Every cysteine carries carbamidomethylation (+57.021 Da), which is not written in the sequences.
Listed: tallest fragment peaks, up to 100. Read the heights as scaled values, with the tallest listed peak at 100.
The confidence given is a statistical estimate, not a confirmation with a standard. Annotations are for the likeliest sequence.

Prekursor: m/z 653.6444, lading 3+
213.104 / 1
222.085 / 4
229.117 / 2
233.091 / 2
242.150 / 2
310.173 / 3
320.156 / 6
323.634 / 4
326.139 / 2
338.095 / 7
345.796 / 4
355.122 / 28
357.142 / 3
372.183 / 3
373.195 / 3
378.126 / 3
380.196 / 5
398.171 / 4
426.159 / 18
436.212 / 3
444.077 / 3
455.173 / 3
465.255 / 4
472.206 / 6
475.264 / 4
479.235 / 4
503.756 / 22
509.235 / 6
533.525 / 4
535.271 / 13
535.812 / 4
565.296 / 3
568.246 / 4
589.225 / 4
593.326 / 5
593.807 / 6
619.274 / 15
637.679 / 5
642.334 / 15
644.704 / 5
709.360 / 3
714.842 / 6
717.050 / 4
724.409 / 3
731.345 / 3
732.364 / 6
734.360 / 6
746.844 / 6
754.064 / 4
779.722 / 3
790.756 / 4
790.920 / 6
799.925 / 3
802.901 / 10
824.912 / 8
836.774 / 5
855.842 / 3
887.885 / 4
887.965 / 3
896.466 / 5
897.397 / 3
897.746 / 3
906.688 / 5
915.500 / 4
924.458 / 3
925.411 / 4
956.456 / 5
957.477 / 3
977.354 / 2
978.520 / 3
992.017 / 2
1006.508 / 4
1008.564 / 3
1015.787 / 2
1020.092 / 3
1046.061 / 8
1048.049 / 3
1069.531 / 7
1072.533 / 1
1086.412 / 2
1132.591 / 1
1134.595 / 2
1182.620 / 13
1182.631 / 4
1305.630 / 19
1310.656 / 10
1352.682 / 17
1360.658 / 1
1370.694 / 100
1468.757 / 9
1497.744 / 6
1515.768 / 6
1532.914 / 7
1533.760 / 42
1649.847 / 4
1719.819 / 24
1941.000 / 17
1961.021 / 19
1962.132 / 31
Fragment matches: y_3 (472.21), y_4 (619.27), y_5 (732.36), y_7 (956.46), y_8 (1069.53), y_8++ (535.27), y_9 (1182.62), y_10++ (642.33), y_11 (1370.69), y_12 (1533.76), y_13++ (802.90), y_14 (1719.82), b_3 (355.12), b_4 (426.16), b_5 (589.23), y_11-H2O (1352.68), b_2-H2O (222.09), b_3-NH3 (338.10)
Best candidate: (pyro)-EQDAYSTLLSHIFHCR
Conf.: more likely than not
Observed mass: 1957.911 Da

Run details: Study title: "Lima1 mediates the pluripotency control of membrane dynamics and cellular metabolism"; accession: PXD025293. This sample is of Mus musculus origin. The sample: treatment: proximity-dependent biotinylation of Lima1 interactors; extract: anti-biotin antibody enrichment of biotinylated peptides. enzyme=trypsin. Acquisition instrument: timsTOF Pro. Fragment peaks have been charge-reduced to 1+ wherever their charge could be determined.